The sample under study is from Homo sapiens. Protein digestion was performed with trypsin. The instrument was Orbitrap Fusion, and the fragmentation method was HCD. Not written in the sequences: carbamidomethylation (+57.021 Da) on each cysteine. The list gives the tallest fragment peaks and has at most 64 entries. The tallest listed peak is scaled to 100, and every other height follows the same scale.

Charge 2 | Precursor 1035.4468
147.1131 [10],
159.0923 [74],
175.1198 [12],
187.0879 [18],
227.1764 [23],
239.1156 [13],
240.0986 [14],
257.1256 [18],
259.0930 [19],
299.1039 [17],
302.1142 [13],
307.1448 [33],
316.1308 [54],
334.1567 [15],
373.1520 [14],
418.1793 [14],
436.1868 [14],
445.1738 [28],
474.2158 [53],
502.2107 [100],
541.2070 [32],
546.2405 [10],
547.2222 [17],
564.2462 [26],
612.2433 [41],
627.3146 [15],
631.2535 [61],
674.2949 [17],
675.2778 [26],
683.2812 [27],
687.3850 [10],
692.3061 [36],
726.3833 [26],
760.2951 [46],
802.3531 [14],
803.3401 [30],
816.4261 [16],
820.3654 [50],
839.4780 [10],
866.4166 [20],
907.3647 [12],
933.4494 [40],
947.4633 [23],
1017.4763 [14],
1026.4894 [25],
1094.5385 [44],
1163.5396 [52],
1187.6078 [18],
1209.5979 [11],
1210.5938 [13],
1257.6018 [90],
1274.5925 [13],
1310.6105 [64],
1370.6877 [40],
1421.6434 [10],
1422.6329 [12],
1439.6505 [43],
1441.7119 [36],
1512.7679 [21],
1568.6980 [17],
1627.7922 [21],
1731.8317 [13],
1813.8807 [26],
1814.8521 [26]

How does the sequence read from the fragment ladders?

Neutral precursor mass: 2068.879 Da, from m/z 1035.4468 at charge 2+.

y series, reading in from the C-terminus, initial value water plus a proton (19.018):
y1 147.1131: +128.0953 = K
y2 307.1448: +160.0317 = C(+57.02)
y3 436.1868: +129.0420 = E
y4 564.2462: +128.0594 = Q
y5 692.3061: +128.0599 = Q
y6 820.3654: +128.0593 = Q
y7 933.4494: +113.0840 = L/I
y9 1163.5396: +230.0902 = possibly E + T, or M + V
y10 1310.6105: +147.0709 = F
y11 1439.6505: +129.0400 = E
y12 1568.6980: +129.0475 = E
Final y -> MH+: 501.19 = a gap that this step does not resolve

b series read N-terminus first; origin at a proton (1.007):
b 316.1308: +315.1235 = possibly E + W
b 502.2107: +186.0799 = W
b 631.2535: +129.0428 = E
b 760.2951: +129.0416 = E
b 907.3647: +147.0696 = F

These singly charged ions give only part of the sequence: [gap 315.1235]WEEF[gap 230.0902]LQQQECK. Read L as L or I.

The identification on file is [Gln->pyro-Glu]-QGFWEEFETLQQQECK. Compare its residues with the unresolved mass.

The gap of 315.1235 is [Gln->pyro-Glu]-QGF, calculated 315.122.
The gap of 230.0902 is ET, calculated 230.090.
Calculated mass 2068.884 Da; observed 2068.879 Da.

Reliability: very likely, 90%
Assignments: 147.1131 -> y1, 159.0923 -> W immonium, 259.0930 -> internal EE, 299.1039 -> b3-NH3, 307.1448 -> y2, 316.1308 -> b3, 334.1567 -> internal FW, 418.1793 -> y3-H2O, 436.1868 -> y3, 445.1738 -> internal WEE, 474.2158 -> a4, 502.2107 -> b4, 546.2405 -> y4-H2O, 547.2222 -> y4-NH3, 564.2462 -> y4, 631.2535 -> b5, 674.2949 -> y5-H2O, 675.2778 -> y5-NH3, 692.3061 -> y5, 760.2951 -> b6, 802.3531 -> y6-H2O, 803.3401 -> y6-NH3, 820.3654 -> y6, 907.3647 -> b7, 933.4494 -> y7, 1017.4763 -> y8-NH3, 1163.5396 -> y9, 1310.6105 -> y10, 1421.6434 -> y11-H2O, 1422.6329 -> y11-NH3, 1439.6505 -> y11, 1568.6980 -> y12
Likely also present: QQWDAAIYFMEEALQAR (2+), giving 175.1198 -> y1, 257.1256 -> b2, 687.3850 -> y6, 816.4261 -> y7, 947.4633 -> y8, 1094.5385 -> y9, 1257.6018 -> y10, 1370.6877 -> y11, 1441.7119 -> y12, 1627.7922 -> y14